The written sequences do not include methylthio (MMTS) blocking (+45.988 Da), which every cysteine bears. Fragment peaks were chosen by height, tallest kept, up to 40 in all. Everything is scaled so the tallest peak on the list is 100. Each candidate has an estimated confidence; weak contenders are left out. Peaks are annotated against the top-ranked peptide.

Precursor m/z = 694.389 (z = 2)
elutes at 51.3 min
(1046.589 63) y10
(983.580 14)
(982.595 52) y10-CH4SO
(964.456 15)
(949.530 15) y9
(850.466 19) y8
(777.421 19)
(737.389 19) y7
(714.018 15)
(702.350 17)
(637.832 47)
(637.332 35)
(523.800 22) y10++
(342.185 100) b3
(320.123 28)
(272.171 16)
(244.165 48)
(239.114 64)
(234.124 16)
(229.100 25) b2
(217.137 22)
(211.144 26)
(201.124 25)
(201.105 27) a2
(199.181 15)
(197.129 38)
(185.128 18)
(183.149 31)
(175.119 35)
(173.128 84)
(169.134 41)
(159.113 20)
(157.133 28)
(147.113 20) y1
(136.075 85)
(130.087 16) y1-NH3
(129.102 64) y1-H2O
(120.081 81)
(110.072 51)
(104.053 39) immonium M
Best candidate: MPLPVITAM(+15.99)GTLK - 0.99
Explained intensity: 34%
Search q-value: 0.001
Protein's organism: Diaphorina citri
Precursor neutral mass: 1386.763 Da
Residues whose order the peaks leave open: M1-P2, T7-L12

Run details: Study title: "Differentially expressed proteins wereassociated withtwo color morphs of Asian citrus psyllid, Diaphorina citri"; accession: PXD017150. The sample under study is from Diaphorina citri. The study compares protein profiles of blue and non-blue (gray and yellow) color morphs of the Asian citrus psyllid, which differ in flight capacity and in how efficiently they transmit the Huanglongbing-associated bacterium. It also asks how infection with that bacterium changes the abundance of immunity-related proteins in each morph. The proteins underwent trypsin digestion. The data come from Q Exactive.